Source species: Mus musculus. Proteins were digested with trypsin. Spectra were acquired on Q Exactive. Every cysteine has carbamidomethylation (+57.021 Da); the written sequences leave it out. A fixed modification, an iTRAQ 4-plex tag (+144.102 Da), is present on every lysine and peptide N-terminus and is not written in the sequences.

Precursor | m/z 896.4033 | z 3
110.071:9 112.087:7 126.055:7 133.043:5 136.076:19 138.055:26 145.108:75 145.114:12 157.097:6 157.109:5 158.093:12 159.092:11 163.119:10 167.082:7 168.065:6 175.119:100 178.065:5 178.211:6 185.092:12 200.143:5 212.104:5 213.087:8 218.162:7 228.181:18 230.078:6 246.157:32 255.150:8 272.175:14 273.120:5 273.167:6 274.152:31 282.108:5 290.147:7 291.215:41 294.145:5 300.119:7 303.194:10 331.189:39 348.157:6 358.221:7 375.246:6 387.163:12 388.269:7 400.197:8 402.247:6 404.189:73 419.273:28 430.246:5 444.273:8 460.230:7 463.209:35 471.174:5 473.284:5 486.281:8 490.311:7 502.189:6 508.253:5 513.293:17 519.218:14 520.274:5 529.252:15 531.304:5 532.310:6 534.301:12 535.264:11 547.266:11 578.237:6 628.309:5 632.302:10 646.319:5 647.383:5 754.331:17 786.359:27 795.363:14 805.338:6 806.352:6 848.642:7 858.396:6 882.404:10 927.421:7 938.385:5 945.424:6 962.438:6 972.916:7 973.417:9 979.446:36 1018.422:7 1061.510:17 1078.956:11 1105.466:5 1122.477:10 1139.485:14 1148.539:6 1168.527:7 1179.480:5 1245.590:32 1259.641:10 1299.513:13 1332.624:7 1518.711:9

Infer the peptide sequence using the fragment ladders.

Given a precursor m/z of 896.4033 and a charge of 3+, the neutral mass equals 2686.188 Da.

For the y series, read from the C-terminus and start from water plus a proton (19.018):
y1 175.119: +156.101 = R
y2 290.147: +115.028 = D
y3 404.189: +114.042 = N
y4 519.218: +115.029 = D
y5 632.302: +113.084 = L/I
y6 795.363: +163.061 = Y
y7 882.404: +87.041 = S
y8 979.446: +97.042 = P
y9 1139.485: +160.039 = C(+57.02)
y10 1299.513: +160.028 = C(+57.02)
From the final y ion to the whole peptide (MH+): 1387.68 = a gap (residues unknown)

b ladder as read from the N-terminus, with a proton (1.007) as the base:
b1 331.189: +330.182 = W with the terminal +144.10
b2 444.273: +113.084 = L/I
b3 531.304: +87.031 = S

Between the cleavages of b 531.304 and y 1299.513, by the precursor mass: 857.39 = a gap (residues unknown)

What the steps support is WLS(857.39 Da)CCPSYLDNDR; they leave the rest open. Any L could be I.

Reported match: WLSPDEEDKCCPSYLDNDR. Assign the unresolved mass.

The gap of 857.39 is PDEEDK(itraq4), calculated 857.389.
Peptide mass: 2686.188 Da (calculated).

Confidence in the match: 99%
Assignments: Imm-R-NH3 112.087, Imm-C(cam) 133.043, Imm-Y 136.076, cleaved tag 145.108, y1-H2O 157.109, y1-NH3 158.093, Imm-W 159.092, y1 175.119, y2-NH3 273.120, internal-SPD-H2O 282.108, y2 290.147, internal-SPD 300.119, a1 303.194, b1 331.189, internal-PSY 348.157, y3-NH3 387.163, y3 404.189, b2 444.273, internal-PDEE 471.174, y4-NH3 502.189, b3-H2O 513.293, y4 519.218, b3 531.304, y5 632.302, internal-EEDK 646.319, y11++ 786.359, y6 795.363, internal-PDEEDK 858.396, y7 882.404, y8-NH3 962.438, y14++ 972.916, y14++ iso1 973.417, y8 979.446, y16++ 1078.956, y17++ 1122.477, y9 1139.485, y10 1299.513